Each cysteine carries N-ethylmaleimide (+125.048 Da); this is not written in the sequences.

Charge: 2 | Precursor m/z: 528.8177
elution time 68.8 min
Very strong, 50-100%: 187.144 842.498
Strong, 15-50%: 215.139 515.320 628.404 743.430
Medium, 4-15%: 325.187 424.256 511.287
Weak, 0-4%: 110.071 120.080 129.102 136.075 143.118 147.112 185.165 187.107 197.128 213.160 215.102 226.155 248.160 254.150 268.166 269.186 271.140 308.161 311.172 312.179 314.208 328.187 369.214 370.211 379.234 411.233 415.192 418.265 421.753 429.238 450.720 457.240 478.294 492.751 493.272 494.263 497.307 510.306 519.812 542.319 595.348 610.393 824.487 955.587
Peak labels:
mz,ion
147.112,y1 +K
248.160,y2 +T
418.265,y4 +GL
515.320,y5 +P
628.404,y6 +L
743.430,y7 +D
842.498,y8 +V
421.753,y8++
955.587,y9 +L
478.294,y9++
215.139,b2 +TL
314.208,b3 +V
429.238,b4 +D
542.319,b5 +L
129.102,y1-H2O
497.307,y5-H2O
610.393,y6-H2O
824.487,y8-H2O
197.128,b2-H2O
187.144,a2
519.812,precursor-H2O++
185.165,internal LV-CO
187.107,internal VD-CO
213.160,internal LV
215.102,internal VD
268.166,internal LPG
328.187,internal LVD
369.214,internal PGLT
Leading candidate: TLVDLPGLTK [near certain]
Modified residues: none
Elemental formula: C48H85N11O15
Theoretical neutral mass: 1055.6227 Da
Intensity explained: 87%
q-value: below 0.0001
Specificity: one end was not made by the enzyme
Order not fixed by the main ion series: G7-L8

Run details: Species listed for the study: Yarrowia lipolytica and Rhodotorula toruloides. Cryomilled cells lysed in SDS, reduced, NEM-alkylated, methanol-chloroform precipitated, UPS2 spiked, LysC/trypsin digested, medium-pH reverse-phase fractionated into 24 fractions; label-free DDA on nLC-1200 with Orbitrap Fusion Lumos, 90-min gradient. The sample: strain: IFO0880; material: cells; method: label-free data-dependent acquisition, Orbitrap Fusion Lumos. Proteins were digested with trypsin. Frag. method: HCD.